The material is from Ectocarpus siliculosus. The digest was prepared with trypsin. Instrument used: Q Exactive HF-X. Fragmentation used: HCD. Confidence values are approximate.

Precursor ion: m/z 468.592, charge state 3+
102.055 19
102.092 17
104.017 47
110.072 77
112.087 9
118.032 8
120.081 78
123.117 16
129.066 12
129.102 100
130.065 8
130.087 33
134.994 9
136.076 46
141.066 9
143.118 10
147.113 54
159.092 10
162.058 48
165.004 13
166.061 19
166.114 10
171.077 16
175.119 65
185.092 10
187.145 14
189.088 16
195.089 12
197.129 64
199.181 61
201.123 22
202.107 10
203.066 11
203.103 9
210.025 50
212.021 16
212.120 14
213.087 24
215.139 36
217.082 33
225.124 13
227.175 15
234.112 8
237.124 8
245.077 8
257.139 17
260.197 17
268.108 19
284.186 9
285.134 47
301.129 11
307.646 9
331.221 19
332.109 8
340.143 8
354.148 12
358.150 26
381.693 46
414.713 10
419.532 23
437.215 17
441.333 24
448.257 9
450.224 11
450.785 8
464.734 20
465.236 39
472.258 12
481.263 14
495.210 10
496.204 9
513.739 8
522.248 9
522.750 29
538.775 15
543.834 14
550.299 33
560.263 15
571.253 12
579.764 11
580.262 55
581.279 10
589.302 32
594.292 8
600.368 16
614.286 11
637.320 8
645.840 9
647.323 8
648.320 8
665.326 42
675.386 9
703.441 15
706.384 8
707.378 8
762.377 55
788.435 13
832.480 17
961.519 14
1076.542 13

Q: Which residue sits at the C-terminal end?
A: It is lysine (K).

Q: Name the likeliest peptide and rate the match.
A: ILTDEESDKILK
Conf.: very strong, 99%

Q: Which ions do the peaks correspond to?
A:
| m/z | ion |
|---|---|
| 147.113 | y(1) |
| 260.197 | y(2) |
| 187.145 | y(3)++ |
| 703.441 | y(6) |
| 832.480 | y(7) |
| 961.519 | y(8) |
| 481.263 | y(8)++ |
| 1076.542 | y(9) |
| 538.775 | y(9)++ |
| 589.302 | y(10)++ |
| 645.840 | y(11)++ |
| 227.175 | b(2) |
| 129.102 | y(1)-H2O |
| 130.087 | y(1)-NH3 |
| 472.258 | y(8)-H2O++ |
| 199.181 | a(2) |
| 102.055 | imm. E |
Apparently also in the isolation window: FHYGHPDIFDR, charge 3, m/z 468.55; its peaks: y(1) 175.119, b(2) 285.134, y(3) 437.215, y(4) 550.299, y(5) 665.326, y(6) 762.377